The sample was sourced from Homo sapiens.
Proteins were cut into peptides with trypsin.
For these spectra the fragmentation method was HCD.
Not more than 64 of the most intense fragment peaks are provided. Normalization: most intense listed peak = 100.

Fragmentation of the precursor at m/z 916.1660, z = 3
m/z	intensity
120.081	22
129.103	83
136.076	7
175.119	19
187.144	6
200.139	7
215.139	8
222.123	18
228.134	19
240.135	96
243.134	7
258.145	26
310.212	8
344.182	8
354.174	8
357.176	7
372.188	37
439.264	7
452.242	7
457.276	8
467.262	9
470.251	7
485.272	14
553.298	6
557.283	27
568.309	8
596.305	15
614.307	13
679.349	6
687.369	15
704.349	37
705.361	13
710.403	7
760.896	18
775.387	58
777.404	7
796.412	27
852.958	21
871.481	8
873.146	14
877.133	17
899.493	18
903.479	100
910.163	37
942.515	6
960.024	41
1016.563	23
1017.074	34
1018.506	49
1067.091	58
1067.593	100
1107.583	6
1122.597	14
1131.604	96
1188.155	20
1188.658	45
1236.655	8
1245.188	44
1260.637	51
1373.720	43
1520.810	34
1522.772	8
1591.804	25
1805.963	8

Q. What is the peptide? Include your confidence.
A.
#1 EKNLETLLTLAFLEIDKAFSSHAR | 0.99

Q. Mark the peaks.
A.
- 120.081: imm F
- 175.119: y1
- 187.144: int(TL-28)
- 200.139: int(KA)
- 215.139: int(TL)
- 228.134: int(NL)
- 240.135: b2-18
- 243.134: int(LE)
- 258.145: b2
- 344.182: int(LET)
- 354.174: b3-18
- 357.176: int(NLE)
- 372.188: b3
- 452.242: y8^2
- 457.276: a4
- 467.262: b4-18
- 470.251: y4
- 485.272: b4
- 557.283: y5
- 596.305: b5-18
- 614.307: b5
- 687.369: y12^2
- 704.349: y6
- 760.896: y13^2
- 775.387: y7
- 796.412: y14^2
- 852.958: y15^2
- 873.146: y23^3
- 903.479: y8
- 910.163: precursor-18^3
- 960.024: y17^2
- 1016.563: y18^2
- 1018.506: y9
- 1067.091: y19^2
- 1067.593: y19^2+i
- 1122.597: y20-18^2
- 1131.604: y10
- 1188.155: y21^2
- 1188.658: y21^2+i
- 1236.655: y22-17^2
- 1245.188: y22^2
- 1260.637: y11
- 1373.720: y12
- 1520.810: y13
- 1591.804: y14
- 1805.963: y16